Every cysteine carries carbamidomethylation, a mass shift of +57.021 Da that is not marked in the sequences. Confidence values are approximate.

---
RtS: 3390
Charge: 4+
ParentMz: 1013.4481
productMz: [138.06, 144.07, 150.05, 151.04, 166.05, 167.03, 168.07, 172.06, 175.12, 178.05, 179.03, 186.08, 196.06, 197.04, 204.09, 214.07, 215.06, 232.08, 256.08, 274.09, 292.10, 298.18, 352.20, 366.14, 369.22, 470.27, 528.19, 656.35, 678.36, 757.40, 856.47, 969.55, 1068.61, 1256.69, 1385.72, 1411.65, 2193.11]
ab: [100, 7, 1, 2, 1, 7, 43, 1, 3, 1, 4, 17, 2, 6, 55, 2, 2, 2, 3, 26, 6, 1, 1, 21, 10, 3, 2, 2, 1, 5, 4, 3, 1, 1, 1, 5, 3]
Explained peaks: none made
ID: none found

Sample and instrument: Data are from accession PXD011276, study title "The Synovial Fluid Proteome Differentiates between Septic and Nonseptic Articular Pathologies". The sample was obtained from Equus caballus. The sample: material: synovial fluid; health: osteochondrosis; extract: ProteoMiner low-abundance protein enrichment, on-bead tryptic digest. Protease: trypsin. What were the spectra measured on? Q Exactive.